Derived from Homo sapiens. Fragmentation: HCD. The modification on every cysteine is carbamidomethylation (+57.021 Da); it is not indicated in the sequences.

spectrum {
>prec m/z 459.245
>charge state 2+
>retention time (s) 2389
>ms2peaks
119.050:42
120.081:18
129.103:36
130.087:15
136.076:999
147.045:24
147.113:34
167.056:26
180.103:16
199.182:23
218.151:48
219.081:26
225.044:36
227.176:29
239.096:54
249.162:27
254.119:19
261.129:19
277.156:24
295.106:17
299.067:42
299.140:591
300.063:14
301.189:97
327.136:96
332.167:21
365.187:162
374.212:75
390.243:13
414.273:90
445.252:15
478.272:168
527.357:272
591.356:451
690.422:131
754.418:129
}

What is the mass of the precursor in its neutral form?
It comes to 916.475 Da, via (m/z − 1.00728) × 2.

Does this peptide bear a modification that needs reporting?
Yes. On the peptide: oxidation on M5.

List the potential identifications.
YYLIM(ox)AK
Confidence in the match: confident, 99%

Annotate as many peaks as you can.
129.103 is y1-H2O, 130.087 is y1-NH3, 136.076 is imm. Y, 147.113 is y1, 199.182 is internal LI-CO, 218.151 is y2, 219.081 is internal M(ox)A, 227.176 is internal LI, 249.162 is internal YL-CO, 261.129 is internal IM(ox), 277.156 is internal YL, 299.140 is a2, 301.189 is y3-CH4SO, 327.136 is b2, 332.167 is internal IM(ox)A, 365.187 is y3, 374.212 is internal LIM(ox), 390.243 is internal YLI, 414.273 is y4-CH4SO, 445.252 is internal LIM(ox)A, 478.272 is y4, 527.357 is y5-CH4SO, 591.356 is y5, 690.422 is y6-CH4SO, 754.418 is y6

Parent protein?
Alpha-2-macroglobulin (A2M, P01023), residues 496 to 502.

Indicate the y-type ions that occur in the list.
y1, y2, y3, y4, y5 and y6.

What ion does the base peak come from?
Peak m/z 136.076 -> imm. Y: the immonium ion of tyrosine.